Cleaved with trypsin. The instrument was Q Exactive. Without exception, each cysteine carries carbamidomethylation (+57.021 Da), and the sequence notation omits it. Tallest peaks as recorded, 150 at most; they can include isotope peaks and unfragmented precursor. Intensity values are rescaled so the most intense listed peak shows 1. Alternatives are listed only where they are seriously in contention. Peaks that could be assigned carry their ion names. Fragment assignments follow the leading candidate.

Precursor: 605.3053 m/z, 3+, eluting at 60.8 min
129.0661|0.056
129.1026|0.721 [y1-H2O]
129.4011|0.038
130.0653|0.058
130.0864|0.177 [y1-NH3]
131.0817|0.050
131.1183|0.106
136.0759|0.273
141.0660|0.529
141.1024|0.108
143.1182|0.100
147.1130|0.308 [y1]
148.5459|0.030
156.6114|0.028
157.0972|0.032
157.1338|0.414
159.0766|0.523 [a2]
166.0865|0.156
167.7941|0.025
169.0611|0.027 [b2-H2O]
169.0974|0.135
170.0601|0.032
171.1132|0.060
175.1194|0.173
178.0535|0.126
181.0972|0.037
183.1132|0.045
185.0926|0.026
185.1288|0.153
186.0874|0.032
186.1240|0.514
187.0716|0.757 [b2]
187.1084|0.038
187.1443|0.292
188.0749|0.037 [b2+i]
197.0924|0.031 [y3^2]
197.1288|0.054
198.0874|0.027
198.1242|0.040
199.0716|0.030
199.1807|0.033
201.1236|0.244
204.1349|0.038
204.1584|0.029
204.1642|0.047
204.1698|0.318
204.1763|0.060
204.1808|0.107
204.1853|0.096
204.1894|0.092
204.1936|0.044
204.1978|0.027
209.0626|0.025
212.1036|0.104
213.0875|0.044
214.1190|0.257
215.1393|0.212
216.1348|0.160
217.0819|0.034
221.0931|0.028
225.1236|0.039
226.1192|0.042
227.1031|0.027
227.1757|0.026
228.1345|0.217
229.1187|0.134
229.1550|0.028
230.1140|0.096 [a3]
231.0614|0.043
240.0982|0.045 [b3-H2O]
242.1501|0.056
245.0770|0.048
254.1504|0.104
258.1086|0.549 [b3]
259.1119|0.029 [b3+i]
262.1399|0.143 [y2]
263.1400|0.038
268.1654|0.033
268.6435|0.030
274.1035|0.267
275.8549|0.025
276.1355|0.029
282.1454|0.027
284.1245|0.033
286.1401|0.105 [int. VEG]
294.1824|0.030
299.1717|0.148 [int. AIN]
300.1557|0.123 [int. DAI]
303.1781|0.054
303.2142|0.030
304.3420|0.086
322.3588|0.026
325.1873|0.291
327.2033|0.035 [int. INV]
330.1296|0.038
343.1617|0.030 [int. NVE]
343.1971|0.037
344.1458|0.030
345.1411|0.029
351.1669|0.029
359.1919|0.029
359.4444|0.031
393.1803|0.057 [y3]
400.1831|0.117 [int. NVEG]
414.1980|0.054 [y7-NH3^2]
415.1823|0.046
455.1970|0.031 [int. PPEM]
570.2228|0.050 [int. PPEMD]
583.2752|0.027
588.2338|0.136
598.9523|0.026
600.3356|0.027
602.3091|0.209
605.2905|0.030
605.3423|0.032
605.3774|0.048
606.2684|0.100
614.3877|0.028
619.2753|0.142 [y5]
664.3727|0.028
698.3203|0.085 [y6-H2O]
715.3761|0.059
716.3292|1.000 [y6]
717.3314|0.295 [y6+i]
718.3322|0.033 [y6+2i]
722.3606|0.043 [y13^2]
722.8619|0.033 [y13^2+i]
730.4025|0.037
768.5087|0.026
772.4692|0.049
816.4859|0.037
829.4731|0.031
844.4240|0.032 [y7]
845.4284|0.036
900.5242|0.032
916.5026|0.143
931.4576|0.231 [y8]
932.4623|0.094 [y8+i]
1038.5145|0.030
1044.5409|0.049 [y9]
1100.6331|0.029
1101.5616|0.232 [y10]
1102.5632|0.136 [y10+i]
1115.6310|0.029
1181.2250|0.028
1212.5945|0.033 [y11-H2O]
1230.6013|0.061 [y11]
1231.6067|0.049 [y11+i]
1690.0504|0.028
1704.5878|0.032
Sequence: ADAINVEGLSKPPEMDK 0.99
Modifications: none; Chemical formula: C77H128N20O28S; Theoretical neutral mass: 1812.8928 Da; Explained intensity: 42%; Cleavages seen: 13 of 16; Neutral mass: 1812.894 Da; Order taken from the database: A1-D2, N5-V6, P13-E14